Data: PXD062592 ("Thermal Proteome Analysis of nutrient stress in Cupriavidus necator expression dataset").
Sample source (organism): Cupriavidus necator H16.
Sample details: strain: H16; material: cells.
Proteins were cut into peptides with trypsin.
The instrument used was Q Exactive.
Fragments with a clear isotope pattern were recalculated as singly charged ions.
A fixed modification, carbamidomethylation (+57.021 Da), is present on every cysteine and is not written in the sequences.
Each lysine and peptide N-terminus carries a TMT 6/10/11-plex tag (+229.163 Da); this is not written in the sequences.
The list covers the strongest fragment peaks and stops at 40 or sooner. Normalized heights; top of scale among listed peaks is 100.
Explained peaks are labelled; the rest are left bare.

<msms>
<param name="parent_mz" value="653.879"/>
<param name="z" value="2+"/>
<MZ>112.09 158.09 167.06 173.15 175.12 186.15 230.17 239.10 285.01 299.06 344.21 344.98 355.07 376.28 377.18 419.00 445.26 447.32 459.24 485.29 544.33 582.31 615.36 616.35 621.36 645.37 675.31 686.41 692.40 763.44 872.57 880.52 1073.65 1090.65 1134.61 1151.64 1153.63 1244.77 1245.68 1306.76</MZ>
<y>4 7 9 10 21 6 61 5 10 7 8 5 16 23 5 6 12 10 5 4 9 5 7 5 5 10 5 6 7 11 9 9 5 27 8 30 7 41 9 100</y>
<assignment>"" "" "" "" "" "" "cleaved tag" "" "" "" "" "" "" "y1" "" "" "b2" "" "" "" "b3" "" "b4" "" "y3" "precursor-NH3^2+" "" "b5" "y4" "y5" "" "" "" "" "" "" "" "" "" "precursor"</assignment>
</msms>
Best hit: QSVAAMNK
Probability: 0.99
Mods: only the fixed ones; Elemental formula: C50[13C]8H101N13[15N]2O16S; Calculated mass: 1305.7481 Da; Backbone bonds with an ion: 5 of 7; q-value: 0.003; Species: Cupriavidus necator; Order not fixed by the main ion series: Q1-S2, M6-N7